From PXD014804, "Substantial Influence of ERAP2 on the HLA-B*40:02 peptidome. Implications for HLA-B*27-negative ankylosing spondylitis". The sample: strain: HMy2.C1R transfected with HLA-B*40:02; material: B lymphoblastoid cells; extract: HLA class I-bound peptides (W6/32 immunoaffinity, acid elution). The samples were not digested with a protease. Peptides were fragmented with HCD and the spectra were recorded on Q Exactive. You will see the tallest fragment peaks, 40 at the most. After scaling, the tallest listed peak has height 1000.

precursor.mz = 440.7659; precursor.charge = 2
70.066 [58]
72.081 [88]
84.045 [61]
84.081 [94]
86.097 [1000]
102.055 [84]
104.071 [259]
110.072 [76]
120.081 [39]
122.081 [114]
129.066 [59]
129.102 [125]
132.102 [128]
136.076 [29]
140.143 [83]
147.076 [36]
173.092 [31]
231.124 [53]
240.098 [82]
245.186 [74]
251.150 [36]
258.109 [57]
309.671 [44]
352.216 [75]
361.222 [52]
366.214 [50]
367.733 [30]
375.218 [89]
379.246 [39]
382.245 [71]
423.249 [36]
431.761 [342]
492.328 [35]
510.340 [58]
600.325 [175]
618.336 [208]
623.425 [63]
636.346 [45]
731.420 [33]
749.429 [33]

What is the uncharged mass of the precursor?
The neutral mass is 879.517 Da, from (m/z − 1.00728) × 2.

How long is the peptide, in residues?
Number of residues: 7.

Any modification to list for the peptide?
No, none.

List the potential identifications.
EQIKHIL
Confidence: very likely, 85%
Next best: QELKHLI, long shot, 5%
Different peptides fit this precursor.

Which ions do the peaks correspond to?
immonium E-H2O (84.045), immonium K-NH3 (84.081), immonium L/I (86.097), a1 (102.055), immonium H (110.072), y1 (132.102), b2-H2O (240.098), y2 (245.186), internal-HI (251.150), b2 (258.109), b5-H2O++ (309.671), b6-H2O++ (366.214), y6-NH3++ (367.733), b6++ (375.218), internal-IKH (379.246), y3 (382.245), prec-H2O++ (431.761), y4-H2O (492.328), y4 (510.340), b5-H2O (618.336), y5 (623.425), b5 (636.346), b6-H2O (731.420), b6 (749.429)

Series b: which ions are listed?
b2, b5 and b6.

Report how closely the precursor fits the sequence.
The computed m/z is 440.7662; the error is therefore -0.6 ppm.

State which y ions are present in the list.
y1, y2, y3, y4 and y5.